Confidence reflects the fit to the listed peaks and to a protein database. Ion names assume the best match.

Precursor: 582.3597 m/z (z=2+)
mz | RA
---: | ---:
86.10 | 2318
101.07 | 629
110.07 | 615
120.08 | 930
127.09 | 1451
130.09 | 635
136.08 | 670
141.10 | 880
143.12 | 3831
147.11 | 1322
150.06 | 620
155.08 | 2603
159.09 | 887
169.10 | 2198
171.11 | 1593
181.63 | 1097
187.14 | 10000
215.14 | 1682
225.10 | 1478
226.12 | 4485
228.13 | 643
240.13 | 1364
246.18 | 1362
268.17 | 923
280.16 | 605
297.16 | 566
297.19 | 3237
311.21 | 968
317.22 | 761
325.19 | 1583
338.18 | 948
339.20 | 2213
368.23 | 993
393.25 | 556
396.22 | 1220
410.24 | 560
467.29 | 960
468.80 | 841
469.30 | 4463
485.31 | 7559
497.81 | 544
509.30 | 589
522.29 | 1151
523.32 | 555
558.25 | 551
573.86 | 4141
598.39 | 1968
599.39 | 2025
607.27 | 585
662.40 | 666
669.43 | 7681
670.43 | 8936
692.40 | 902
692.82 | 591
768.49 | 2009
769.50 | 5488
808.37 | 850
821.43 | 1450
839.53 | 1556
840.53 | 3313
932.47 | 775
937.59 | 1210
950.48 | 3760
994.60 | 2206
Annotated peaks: 147.11 (y1 +K), 246.18 (y2 +V), 317.22 (y3 +A), 485.31 (y5 +PA), 598.39 (y6 +I), 669.43 (y7 +A), 768.49 (y8 +V), 839.53 (y9 +A), 468.80 (y10(2+) +P), 171.11 (b2 +GI), 228.13 (b3 +G), 325.19 (b4 +P), 396.22 (b5 +A), 130.09 (y1-NH3), 143.12 (a2), 297.19 (a4), 368.23 (a5), 226.12 (GPA internal), 240.13 (PAA internal), 268.17 (IGP internal), 339.20 (IGPA internal), 86.10 (immonium L/I)
Possible identities:
- GIGPAVAIPAAVK [secure]
Mods: none; Precursor error: -2.2 ppm; From protein: 3-ketoacyl-CoA thiolase 2, peroxisomal (PED1, Q56WD9); Protein positions: 334-346; Organism: Arabidopsis thaliana; Stretches of unproven order: G1-I2, P9-A10

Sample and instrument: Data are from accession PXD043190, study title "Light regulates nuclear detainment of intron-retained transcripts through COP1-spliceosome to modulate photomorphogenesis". Sample source (organism): Arabidopsis thaliana. Recorded for this sample: genotype: DCS2 overexpression (YFP tag); treatment: immunoprecipitation bait DCS2 (YFP tag). The peptides result from digestion with trypsin. Spectra were recorded on Orbitrap Fusion using HCD fragmentation.